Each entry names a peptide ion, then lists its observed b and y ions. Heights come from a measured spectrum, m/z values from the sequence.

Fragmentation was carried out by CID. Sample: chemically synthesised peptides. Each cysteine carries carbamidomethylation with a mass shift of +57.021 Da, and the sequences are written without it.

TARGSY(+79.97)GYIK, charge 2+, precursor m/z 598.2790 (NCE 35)
260.197	20 (y2)
329.193	21 (b3)
386.215	2 (b4)
423.260	3 (y3)
468.684	8 (b8(2+))
473.247	3 (b5)
480.282	6 (y4)
512.237	71 (y8(2+))
525.226	4 (b9(2+))
547.755	15 (y9(2+))
716.276	5 (b6)
723.311	4 (y5)
773.298	7 (b7)
810.343	5 (y6)
867.365	43 (y7)
936.361	77 (b8)
1023.466	1 (y8)
1049.445	100 (b9)

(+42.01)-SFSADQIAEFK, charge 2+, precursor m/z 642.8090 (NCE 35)
277.118	7 (b2)
294.181	48 (y2)
364.150	10 (b3)
368.205	2 (y6(2+))
423.224	79 (y3)
425.719	1 (y7(2+))
435.187	11 (b4)
494.261	48 (y4)
504.753	6 (y9(2+))
550.214	6 (b5)
578.288	40 (y10(2+))
607.345	24 (y5)
678.273	10 (b6)
735.404	9 (y6)
791.357	57 (b7)
850.430	53 (y7)
862.394	100 (b8)
921.468	20 (y8)
991.437	45 (b9)
1008.500	13 (y9)
1138.505	26 (b10)
1155.568	1 (y10)

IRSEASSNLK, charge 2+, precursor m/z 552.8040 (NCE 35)
260.197	11 (y2)
270.192	6 (b2)
279.156	6 (b5(2+))
310.174	4 (y6(2+))
322.672	1 (b6(2+))
357.224	4 (b3)
366.188	4 (b7(2+))
374.240	11 (y3)
374.695	1 (y7(2+))
423.209	7 (b8(2+))
461.272	6 (y4)
479.751	11 (b9(2+))
486.267	24 (b4)
496.262	14 (y9(2+))
557.304	4 (b5)
619.341	36 (y6)
644.336	18 (b6)
731.368	10 (b7)
748.384	6 (y7)
835.416	21 (y8)
845.411	100 (b8)
958.495	85 (b9)

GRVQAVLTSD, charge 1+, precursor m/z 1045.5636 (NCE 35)
313.198	5 (b3)
322.124	3 (y3)
435.209	7 (y4)
441.257	18 (b4)
512.294	23 (b5)
534.277	3 (y5)
605.314	3 (y6)
611.362	33 (b6)
724.446	38 (b7)
733.373	6 (y7)
825.494	24 (b8)
832.441	2 (y8)
912.526	100 (b9)
988.542	3 (y9)

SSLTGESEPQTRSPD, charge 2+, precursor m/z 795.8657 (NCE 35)
231.098	13 (y2)
288.155	3 (b3)
318.130	17 (y3)
389.203	9 (b4)
446.225	2 (b5)
474.231	33 (y4)
573.257	2 (y10(2+))
575.267	43 (b6)
601.768	4 (y11(2+))
637.305	4 (b12(2+))
652.292	28 (y12(2+))
662.299	16 (b7)
680.821	32 (b13(2+))
703.337	5 (y6)
708.834	19 (y13(2+))
729.347	23 (b14(2+))
752.350	3 (y14(2+))
800.390	47 (y7)
888.395	2 (b9)
929.432	35 (y8)
1016.464	75 (y9)
1117.501	17 (b11)
1145.507	12 (y10)
1202.528	36 (y11)
1273.602	43 (b12)
1303.576	8 (y12)
1360.634	100 (b13)

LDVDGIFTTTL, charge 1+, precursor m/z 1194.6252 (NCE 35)
443.214	4 (b4)
500.235	7 (b5)
582.313	32 (y5)
613.319	33 (b6)
695.397	9 (y6)
752.419	16 (y7)
760.388	70 (b7)
861.435	79 (b8)
867.446	9 (y8)
962.483	89 (b9)
966.514	25 (y9)
1063.531	100 (b10)
1081.541	11 (y10)

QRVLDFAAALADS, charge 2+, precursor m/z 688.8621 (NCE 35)
221.077	4 (y2)
285.167	2 (b2)
292.114	6 (y3)
384.235	2 (b3)
405.198	15 (y4)
415.730	2 (b7(2+))
451.248	11 (b8(2+))
476.235	13 (y5)
486.767	62 (b9(2+))
497.319	8 (b4)
543.309	100 (b10(2+))
547.272	10 (y6)
578.827	46 (b11(2+))
612.346	11 (b5)
618.309	6 (y7)
636.341	91 (b12(2+))
759.415	11 (b6)
765.378	6 (y8)
830.452	21 (b7)
880.405	4 (y9)
901.489	33 (b8)
972.526	63 (b9)
1085.610	39 (b10)
1092.557	1 (y11)
1156.647	8 (b11)

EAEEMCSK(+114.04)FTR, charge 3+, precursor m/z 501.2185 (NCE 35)
175.119	2 (y1)
201.087	1 (b2)
212.121	3 (y3(2+))
276.167	9 (y2)
330.130	1 (b3)
333.190	24 (y4(2+))
376.706	35 (y5(2+))
423.235	65 (y3)
456.721	43 (y6(2+))
459.172	21 (b4)
522.242	100 (y7(2+))
586.763	26 (y8(2+))
590.213	1 (b5)
613.744	1 (b9(2+))
651.284	8 (y9(2+))
665.373	1 (y4)
686.803	2 (y10(2+))
752.405	1 (y5)
837.275	1 (b7)

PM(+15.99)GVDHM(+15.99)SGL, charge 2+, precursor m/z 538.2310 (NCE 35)
189.123	2 (y2)
245.095	27 (b2)
276.155	12 (y3)
302.117	5 (b3)
327.139	22 (b6(2+))
401.185	100 (b4)
423.191	27 (y4)
444.173	67 (b8(2+))
472.684	70 (b9(2+))
489.705	12 (y9(2+))
516.212	70 (b5)
560.250	35 (y5)
653.271	43 (b6)
675.277	25 (y6)
774.345	2 (y7)
800.307	22 (b7)
831.367	67 (y8)
944.360	2 (b9)
978.402	10 (y9)

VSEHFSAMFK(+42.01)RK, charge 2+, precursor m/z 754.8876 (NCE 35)
303.214	4 (y2)
445.197	2 (b8(2+))
453.209	16 (b4)
455.252	2 (y7(2+))
473.319	12 (y3)
528.787	7 (y8(2+))
597.316	77 (y9(2+))
600.278	35 (b5)
603.784	2 (b10(2+))
620.388	27 (y4)
661.837	20 (y10(2+))
681.835	46 (b11(2+))
687.310	15 (b6)
705.353	32 (y11(2+))
758.347	2 (b7)
822.465	29 (y6)
889.387	15 (b8)
909.497	100 (y7)
1036.456	8 (b9)
1056.566	78 (y8)
1193.625	10 (y9)
1206.561	10 (b10)
1322.667	1 (y10)
1362.662	5 (b11)

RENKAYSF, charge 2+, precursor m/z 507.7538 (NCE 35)
166.086	12 (y1)
253.118	38 (y2)
286.151	10 (b2)
300.167	3 (b5(2+))
381.698	36 (b6(2+))
400.194	9 (b3)
416.182	100 (y3)
425.214	30 (b7(2+))
487.219	1 (y4)
528.289	34 (b4)
599.326	41 (b5)
615.314	8 (y5)
729.357	4 (y6)
762.389	61 (b6)
849.421	4 (b7)
858.399	1 (y7)

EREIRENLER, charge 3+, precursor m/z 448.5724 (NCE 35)
175.119	24 (y1)
209.126	5 (y3(2+))
286.151	10 (b2)
304.162	7 (y2)
342.693	7 (b5(2+))
407.214	5 (b6(2+))
408.720	10 (y6(2+))
415.194	44 (b3)
417.246	12 (y3)
464.236	7 (b7(2+))
465.262	100 (y7(2+))
520.778	29 (b8(2+))
528.278	5 (b4)
529.783	24 (y8(2+))
531.289	12 (y4)
585.299	39 (b9(2+))
660.331	10 (y5)